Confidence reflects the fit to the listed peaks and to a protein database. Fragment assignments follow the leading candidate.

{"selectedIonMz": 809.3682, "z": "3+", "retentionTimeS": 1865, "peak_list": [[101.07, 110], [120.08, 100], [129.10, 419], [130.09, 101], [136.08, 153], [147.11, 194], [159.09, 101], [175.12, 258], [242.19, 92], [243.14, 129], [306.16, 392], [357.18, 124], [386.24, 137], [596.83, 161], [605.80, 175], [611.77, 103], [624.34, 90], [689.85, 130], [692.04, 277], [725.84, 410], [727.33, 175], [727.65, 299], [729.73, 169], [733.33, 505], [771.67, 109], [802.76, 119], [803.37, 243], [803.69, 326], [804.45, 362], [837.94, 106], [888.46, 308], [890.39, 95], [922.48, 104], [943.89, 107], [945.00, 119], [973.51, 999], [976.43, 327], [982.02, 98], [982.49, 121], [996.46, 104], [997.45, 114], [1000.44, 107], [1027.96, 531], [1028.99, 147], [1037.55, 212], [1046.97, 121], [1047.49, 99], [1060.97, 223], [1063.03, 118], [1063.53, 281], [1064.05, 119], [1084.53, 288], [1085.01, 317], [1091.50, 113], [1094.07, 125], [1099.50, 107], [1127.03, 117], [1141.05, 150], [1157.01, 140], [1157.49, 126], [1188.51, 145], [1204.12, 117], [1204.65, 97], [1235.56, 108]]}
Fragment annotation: [(175.12, "y1"), (306.16, "y2"), (976.43, "y7"), (1099.50, "y18++"), (733.33, "y18+++"), (1157.01, "y19++"), (771.67, "y19+++"), (357.18, "b3"), (803.37, "parent-H2O+++"), (803.69, "parent-NH3+++"), (101.07, "imm. Q"), (136.08, "imm. Y")]
Plausible peptides: {"LDQALLQTGPYPDSYYQEMR with a potassium ion in place of a proton (+37.956 Da) (unlocalised)": 0.40, "another sequence or form": 0.60}
Precursor neutral mass: 2425.083 Da

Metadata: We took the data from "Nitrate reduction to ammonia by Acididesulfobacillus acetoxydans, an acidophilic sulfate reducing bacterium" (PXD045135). The sample derives from Acididesulfobacillus acetoxydans. Acididesulfobacillus acetoxydans, an acidophilic sulfate reducer, was grown with nitrate or sulfate as electron acceptor to find enzymes of dissimilatory nitrate reduction to ammonium. Comparative proteomics of four biological replicates per condition was performed. Recorded for this sample: strain: DSM 29876; material: cells; medium: anoxic basal medium with glycerol and yeast extract; time: mid-exponential phase; treatment: nitrate as electron acceptor (20 mM nitrate). The digest was prepared with trypsin. MS instrument: Orbitrap Exploris 480 | fragmentation: HCD.